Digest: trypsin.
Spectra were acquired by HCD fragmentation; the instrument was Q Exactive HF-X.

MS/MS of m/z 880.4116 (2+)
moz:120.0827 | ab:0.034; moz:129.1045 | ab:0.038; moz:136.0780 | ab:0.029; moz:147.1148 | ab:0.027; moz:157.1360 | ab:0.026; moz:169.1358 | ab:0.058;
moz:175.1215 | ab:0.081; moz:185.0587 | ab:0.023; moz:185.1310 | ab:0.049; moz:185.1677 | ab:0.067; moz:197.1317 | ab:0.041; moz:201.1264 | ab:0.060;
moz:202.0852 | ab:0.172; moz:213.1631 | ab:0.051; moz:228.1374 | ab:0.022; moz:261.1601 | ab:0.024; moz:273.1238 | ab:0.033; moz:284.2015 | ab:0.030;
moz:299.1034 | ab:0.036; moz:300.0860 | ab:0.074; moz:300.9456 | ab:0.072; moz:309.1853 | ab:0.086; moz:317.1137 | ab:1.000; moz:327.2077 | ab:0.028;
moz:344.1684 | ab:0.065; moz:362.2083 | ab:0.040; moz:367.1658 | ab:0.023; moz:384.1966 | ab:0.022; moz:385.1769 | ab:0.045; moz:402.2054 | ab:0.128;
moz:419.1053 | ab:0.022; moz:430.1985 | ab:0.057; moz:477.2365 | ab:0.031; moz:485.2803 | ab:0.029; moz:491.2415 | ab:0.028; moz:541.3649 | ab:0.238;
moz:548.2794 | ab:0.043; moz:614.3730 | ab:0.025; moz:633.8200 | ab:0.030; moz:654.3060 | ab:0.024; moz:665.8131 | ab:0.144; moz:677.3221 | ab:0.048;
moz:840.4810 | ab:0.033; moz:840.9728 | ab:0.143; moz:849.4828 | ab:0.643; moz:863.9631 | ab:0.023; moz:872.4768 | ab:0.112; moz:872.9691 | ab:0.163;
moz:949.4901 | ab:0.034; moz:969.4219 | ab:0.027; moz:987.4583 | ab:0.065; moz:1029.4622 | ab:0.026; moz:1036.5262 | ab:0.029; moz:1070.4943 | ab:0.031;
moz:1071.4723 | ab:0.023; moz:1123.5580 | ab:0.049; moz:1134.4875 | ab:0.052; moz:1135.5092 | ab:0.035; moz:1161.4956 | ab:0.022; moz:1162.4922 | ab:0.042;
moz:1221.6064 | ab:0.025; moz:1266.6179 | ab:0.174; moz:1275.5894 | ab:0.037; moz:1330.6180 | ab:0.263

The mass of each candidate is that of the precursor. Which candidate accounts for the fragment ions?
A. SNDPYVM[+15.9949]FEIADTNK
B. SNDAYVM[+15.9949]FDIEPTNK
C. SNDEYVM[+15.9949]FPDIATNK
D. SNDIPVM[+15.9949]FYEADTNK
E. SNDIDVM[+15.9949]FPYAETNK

Answer: D
Matching the b and y ions to the spectrum gives 6 for A, 5 for B, 5 for C, 12 for D and 9 for E.

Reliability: 99%
Ions assigned:
- y1, 147.11
- y2, 261.16
- y3, 362.21
- y4, 477.24
- y5, 548.28
- y6, 677.32
- y8, 987.46
- y9, 1134.49
- y11, 1330.62
- y11^2, 665.81
- b2, 202.09
- b3, 317.11
- b4, 430.20
- y1-18, 129.10
- y9-64, 1070.49
- y11-64, 1266.62
- b2-17, 185.06
- b3-18, 299.10
- b3-17, 300.09
- a4, 402.21
- internal PV-28, 169.14
- internal PV, 197.13
- internal PVM[+15.9949], 344.17
- internal PVM[+15.9949]F, 491.24
- internal PVM[+15.9949]FY, 654.31
- F immonium, 120.08
- Y immonium, 136.08